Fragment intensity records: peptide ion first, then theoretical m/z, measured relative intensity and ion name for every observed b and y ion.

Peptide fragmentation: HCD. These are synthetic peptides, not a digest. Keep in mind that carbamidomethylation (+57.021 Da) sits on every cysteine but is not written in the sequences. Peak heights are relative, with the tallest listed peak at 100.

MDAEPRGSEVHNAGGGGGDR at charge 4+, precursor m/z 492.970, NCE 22
247.075/9.0 b_2,
318.112/2.2 b_3,
441.863/1.1 b_12+++,
447.154/3.4 b_4,
465.542/3.4 b_13+++,
498.734/3.4 y_11++,
508.242/22.5 y_16+++,
551.256/3.4 y_17+++,
574.935/46.1 y_18+++,
613.277/100.0 y_19+++,
646.290/3.4 y_8,
760.333/2.2 y_9

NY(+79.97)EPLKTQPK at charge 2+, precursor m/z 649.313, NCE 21
244.166/49.0 y_2,
358.080/55.0 b_2,
372.224/9.0 y_3,
473.272/22.0 y_4,
487.122/85.0 b_3,
584.175/2.0 b_4,
592.292/24.0 y_9++,
601.367/20.0 y_5,
697.259/22.0 b_5,
811.504/100.0 y_7,
825.354/8.0 b_6,
926.402/7.0 b_7,
940.546/34.0 y_8,
1054.460/41.0 b_8

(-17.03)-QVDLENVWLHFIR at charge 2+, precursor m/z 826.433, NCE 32
175.119/33.0 y_1,
211.108/10.0 b_2,
288.203/22.0 y_2,
326.135/25.0 b_3,
435.271/39.0 y_3,
439.219/43.0 b_4,
542.806/7.0 y_8++,
568.261/24.0 b_5,
572.330/72.0 y_4,
663.870/4.0 y_10++,
682.304/11.0 b_6,
685.414/52.0 y_5,
721.383/5.0 y_11++,
781.373/40.0 b_7,
871.494/100.0 y_6,
967.452/6.0 b_8,
970.562/28.0 y_7,
1084.605/51.0 y_8,
1213.648/29.0 y_9,
1477.747/3.0 b_12

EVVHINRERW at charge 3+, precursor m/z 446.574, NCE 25
205.097/1.0 y_1,
229.118/8.0 b_2,
361.198/1.0 y_2,
380.696/9.0 y_5++,
437.238/32.0 y_6++,
465.246/2.0 b_4,
490.241/1.0 y_3,
505.768/63.0 y_7++,
555.302/100.0 y_8++,
567.312/7.0 b_9++,
604.836/7.0 y_9++

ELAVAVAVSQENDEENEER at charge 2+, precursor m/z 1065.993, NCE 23
175.119/10.0 y_1,
243.134/2.0 b_2,
304.162/10.0 y_2,
314.171/16.0 b_3,
413.239/19.0 b_4,
433.204/10.0 y_3,
484.277/42.0 b_5,
547.247/17.0 y_4,
583.345/59.0 b_6,
654.382/75.0 b_7,
676.290/13.0 y_5,
753.451/74.0 b_8,
805.332/11.0 y_6,
824.358/4.0 y_14++,
840.483/19.0 b_9,
859.877/10.0 y_15++,
909.411/10.0 y_16++,
920.359/11.0 y_7,
944.930/7.0 y_17++,
968.541/10.0 b_10,
1034.402/32.0 y_8,
1097.584/18.0 b_11,
1163.445/37.0 y_9,
1211.627/3.0 b_12,
1291.503/30.0 y_10,
1326.654/4.0 b_13,
1378.535/100.0 y_11,
1455.696/5.0 b_14,
1477.604/33.0 y_12,
1548.641/39.0 y_13,
1584.739/3.0 b_15,
1647.709/10.0 y_14,
1718.746/7.0 y_15

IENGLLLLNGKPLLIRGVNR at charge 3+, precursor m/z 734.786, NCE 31
175.119/8.0 y_1,
243.134/18.0 b_2,
357.177/4.0 b_3,
414.198/18.0 b_4,
445.252/3.0 y_4,
519.333/8.0 y_9++,
527.282/9.0 b_5,
583.380/3.0 y_10++,
611.891/19.0 y_11++,
640.366/5.0 b_6,
668.912/51.0 y_12++,
725.454/79.0 y_13++,
753.451/3.0 b_7,
781.996/91.0 y_14++,
838.538/100.0 y_15++,
895.080/11.0 y_16++,
923.591/20.0 y_17++,
980.613/45.0 y_18++,
1037.658/3.0 y_9,
1045.134/17.0 y_19++